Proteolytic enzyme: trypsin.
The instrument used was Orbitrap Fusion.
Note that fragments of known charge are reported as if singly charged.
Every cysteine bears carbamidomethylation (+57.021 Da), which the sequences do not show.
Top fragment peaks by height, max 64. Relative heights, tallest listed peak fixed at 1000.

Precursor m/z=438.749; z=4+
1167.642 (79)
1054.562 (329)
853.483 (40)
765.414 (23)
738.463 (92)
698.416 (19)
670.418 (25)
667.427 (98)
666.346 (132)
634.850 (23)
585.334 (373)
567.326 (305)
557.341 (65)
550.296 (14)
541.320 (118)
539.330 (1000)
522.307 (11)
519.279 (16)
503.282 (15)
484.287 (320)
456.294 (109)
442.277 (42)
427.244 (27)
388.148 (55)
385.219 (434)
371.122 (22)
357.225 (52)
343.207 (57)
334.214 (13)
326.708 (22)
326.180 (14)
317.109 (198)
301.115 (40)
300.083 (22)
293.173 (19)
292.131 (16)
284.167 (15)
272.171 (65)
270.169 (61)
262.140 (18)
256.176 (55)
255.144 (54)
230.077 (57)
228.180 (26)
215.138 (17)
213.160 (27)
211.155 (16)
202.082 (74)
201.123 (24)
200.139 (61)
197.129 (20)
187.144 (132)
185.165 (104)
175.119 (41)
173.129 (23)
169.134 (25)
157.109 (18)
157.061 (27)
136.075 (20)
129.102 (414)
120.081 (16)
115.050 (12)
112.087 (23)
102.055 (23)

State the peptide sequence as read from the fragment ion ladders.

In neutral form, the 4+ precursor at m/z 438.749 has a mass of 1750.967 Da.

y ions: C-terminus first, starting mass water plus a proton (19.018):
y1 175.119: +156.101 = R
y2 272.171: +97.052 = P
y3 343.207: +71.036 = A
y4 442.277: +99.070 = V
y5 539.330: +97.053 = P
y6 667.427: +128.097 = K
y7 738.463: +71.036 = A
y8 853.483: +115.020 = D
y10 1054.562: +201.079 = a mass that would fit N + S
y11 1167.642: +113.080 = L/I
Interval from the last y ion to the full peptide (MH+): 584.33 = an unassigned stretch

Take a proton (1.007) as the start and read the b series from the N-terminus:
b2 256.176: +255.169 = a mass that would fit R + V
b3 385.219: +129.043 = E
b4 484.287: +99.068 = V
b5 585.334: +101.047 = T
b6 698.416: +113.082 = L/I

So far the sequence reads [gap 255.169]EVTL[gap 201.079]DAKPVAPR, with masses in place of the unread parts. Leu and Ile weigh the same, so both are written L.

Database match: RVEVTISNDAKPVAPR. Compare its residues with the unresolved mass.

Gap 255.169 -> RV (255.170)
Gap 201.079 -> SN (201.075)
Its calculated mass is 1750.969 Da, and the precursor gives 1750.967.

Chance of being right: 0.99
Ions assigned: 102.055 is Imm-E; 112.087 is Imm-R-NH3; 120.081 is b2-NH3 2+; 157.109 is y1-H2O; 169.134 is internal-PV-CO; 173.129 is internal-VT-CO; 175.119 is y1; 187.144 is internal-TI-CO; 197.129 is internal-PV; 200.139 is internal-AK; 201.123 is internal-VT; 202.082 is internal-SN; 215.138 is internal-TI; 228.180 is a2; 230.077 is internal-ND; 255.144 is y2-NH3; 256.176 is b2; 270.169 is y5 2+; 272.171 is y2; 284.167 is b5-H2O 2+; 293.173 is b5 2+; 301.115 is internal-NDA; 317.109 is internal-SND; 326.180 is y3-NH3; 334.214 is y6 2+; 343.207 is y3; 357.225 is a3; 385.219 is b3; 388.148 is internal-SNDA; 427.244 is y8 2+; 442.277 is y4; 456.294 is a4; 484.287 is b4; 519.279 is y10-NH3 2+; 522.307 is y5-NH3; 539.330 is y5; 557.341 is a5; 567.326 is b5-H2O; 585.334 is b5; 634.850 is y12 2+; 667.427 is y6; 698.416 is b6; 738.463 is y7; 853.483 is y8; 1054.562 is y10; 1167.642 is y11